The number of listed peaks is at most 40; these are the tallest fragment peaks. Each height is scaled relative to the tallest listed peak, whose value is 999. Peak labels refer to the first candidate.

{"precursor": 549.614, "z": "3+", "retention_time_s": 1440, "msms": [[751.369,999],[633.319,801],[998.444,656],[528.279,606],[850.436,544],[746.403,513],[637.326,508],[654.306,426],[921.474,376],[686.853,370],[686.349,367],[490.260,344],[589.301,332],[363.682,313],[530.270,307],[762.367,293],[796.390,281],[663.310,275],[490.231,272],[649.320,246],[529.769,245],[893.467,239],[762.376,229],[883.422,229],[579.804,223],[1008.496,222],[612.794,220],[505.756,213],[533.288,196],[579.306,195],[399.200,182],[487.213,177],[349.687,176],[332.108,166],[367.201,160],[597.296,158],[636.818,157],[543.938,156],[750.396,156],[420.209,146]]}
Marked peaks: 363.682 -> b6²⁺, 399.200 -> b7²⁺, 490.231 -> b4, 490.260 -> y4, 505.756 -> b9²⁺, 528.279 -> p-CH4SO³⁺, 529.769 -> y9²⁺, 530.270 -> y9²⁺ 13C, 543.938 -> p-NH3³⁺, 579.306 -> y10²⁺, 579.804 -> y10²⁺ 13C, 589.301 -> b5, 636.818 -> y11²⁺, 637.326 -> y5, 686.349 -> y12²⁺, 686.853 -> y12²⁺ 13C, 750.396 -> y13²⁺, 751.369 -> y6, 850.436 -> y7, 921.474 -> y8
Ranked matches:
#1 M(ox)KVDVHAVNFTVDR (confident)
Formula: C71H115N21O22S | Share of listed intensity explained: 54% | Measured neutral mass: 1645.820 Da | Order not fixed by the main ion series: T11-R14

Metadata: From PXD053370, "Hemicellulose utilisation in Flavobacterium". The sample comes from Flavobacterium sp. F52. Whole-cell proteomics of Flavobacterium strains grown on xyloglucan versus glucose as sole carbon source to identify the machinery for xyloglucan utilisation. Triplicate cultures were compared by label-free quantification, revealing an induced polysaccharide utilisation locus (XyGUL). Experimental condition: material: whole cells; medium: minimal A medium with glucose. Protease used: trypsin. Mass spectrometer: Orbitrap Fusion.